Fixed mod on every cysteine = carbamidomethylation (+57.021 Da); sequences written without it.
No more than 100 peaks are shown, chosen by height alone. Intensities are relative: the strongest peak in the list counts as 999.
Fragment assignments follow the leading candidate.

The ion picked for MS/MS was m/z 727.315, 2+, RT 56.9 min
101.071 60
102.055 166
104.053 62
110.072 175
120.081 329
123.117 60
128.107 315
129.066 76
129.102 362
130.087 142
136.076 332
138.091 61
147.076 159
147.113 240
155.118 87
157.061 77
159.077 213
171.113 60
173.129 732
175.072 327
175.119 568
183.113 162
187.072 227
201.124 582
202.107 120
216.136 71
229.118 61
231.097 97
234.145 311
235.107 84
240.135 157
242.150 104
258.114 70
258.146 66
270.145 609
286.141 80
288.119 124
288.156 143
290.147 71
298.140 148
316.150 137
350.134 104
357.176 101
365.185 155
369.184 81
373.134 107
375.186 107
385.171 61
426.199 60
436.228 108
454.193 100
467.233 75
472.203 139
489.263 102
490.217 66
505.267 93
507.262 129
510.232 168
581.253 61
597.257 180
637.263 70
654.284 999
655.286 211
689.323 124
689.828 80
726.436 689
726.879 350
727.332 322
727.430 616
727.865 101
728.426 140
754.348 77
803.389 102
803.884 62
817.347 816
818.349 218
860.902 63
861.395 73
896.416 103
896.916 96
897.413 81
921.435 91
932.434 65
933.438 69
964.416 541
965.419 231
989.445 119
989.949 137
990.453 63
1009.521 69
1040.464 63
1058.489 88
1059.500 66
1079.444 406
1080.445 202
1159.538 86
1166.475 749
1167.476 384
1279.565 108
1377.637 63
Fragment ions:
m/z 175.12: y1
m/z 290.15: y2
m/z 510.23: y4
m/z 654.28: y6
m/z 817.35: y7
m/z 964.42: y8
m/z 1079.44: y9
m/z 1166.48: y10
m/z 1279.57: y11
m/z 175.07: b2
m/z 288.16: b3
m/z 375.19: b4
m/z 490.22: b5
m/z 637.26: y6-NH3
m/z 157.06: b2-H2O
m/z 270.15: b3-H2O
m/z 357.18: b4-H2O
m/z 472.20: b5-H2O
m/z 147.08: a2
m/z 173.13: int. SL-CO
m/z 183.11: int. SL-H2O
m/z 201.12: int. SL
m/z 298.14: int. LSD-H2O
m/z 316.15: int. LSD
m/z 350.13: int. SDF
m/z 120.08: immonium F
m/z 136.08: immonium Y
m/z 655.29: y6 iso1
m/z 818.35: y7 iso1
m/z 965.42: y8 iso1
m/z 1080.45: y9 iso1
m/z 1167.48: y10 iso1
Peptide call: SSLSDFYGSGYDR
Estimated confidence: 99%
Mods: none; Elemental formula: C63H88N16O24; Calculated monoisotopic mass: 1452.6157 Da; Backbone bonds with an ion: 9 of 12; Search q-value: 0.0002; From protein: Endonuclease (Esi_0020_0074, D8LHV3); Organism: Ectocarpus siliculosus; Stretches of unproven order: G8-S9, G10-Y11

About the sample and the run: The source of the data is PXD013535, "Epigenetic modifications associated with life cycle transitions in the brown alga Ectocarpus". This one is from Ectocarpus siliculosus. Sample conditions: strain: Ec32; material: histones from isolated nuclei; extract: acid-extracted histones, SDS-PAGE gel band, protease digest. The protease used was trypsin. Run on Q Exactive HF-X, fragmented with HCD.